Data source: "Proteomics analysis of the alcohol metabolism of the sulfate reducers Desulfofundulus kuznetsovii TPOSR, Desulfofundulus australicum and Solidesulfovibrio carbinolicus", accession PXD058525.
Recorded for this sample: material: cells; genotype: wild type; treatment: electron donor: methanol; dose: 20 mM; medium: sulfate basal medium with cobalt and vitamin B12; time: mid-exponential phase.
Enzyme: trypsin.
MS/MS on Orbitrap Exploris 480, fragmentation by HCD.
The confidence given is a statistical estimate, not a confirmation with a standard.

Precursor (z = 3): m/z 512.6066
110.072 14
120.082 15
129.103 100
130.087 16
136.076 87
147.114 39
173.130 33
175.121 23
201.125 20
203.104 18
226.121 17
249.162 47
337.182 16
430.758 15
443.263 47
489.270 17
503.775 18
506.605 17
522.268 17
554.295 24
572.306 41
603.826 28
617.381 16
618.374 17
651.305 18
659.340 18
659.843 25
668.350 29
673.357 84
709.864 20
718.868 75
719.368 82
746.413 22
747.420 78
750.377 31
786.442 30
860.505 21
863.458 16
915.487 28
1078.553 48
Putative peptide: VTEKYELTEAD(-h2o)KK
ID confidence: fairly high
Modified residues: dehydration on D11
Elemental formula: C68H110N16O24
Mass error: +6.6 ppm
Bond coverage: 10 of 12
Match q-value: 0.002
Labelled peaks: y1-H2O at 129.103, y1-NH3 at 130.087, imm(Y) at 136.076, y1 at 147.114, a2 at 173.130, b2 at 201.125, int D(-h2o)K at 226.121, y6²⁺ at 337.182, y4 at 443.263, precursor-H2O³⁺ at 506.605, y5-H2O at 554.295, y5 at 572.306, y10²⁺ at 603.826, y11-H2O²⁺ at 659.340, y11-H2O²⁺+i at 659.843, y11²⁺ at 668.350, y6 at 673.357, y12-H2O²⁺ at 709.864, y12²⁺ at 718.868, y12²⁺+i at 719.368, b6 at 750.377, y7 at 786.442, b7 at 863.458, y8 at 915.487, y9 at 1078.553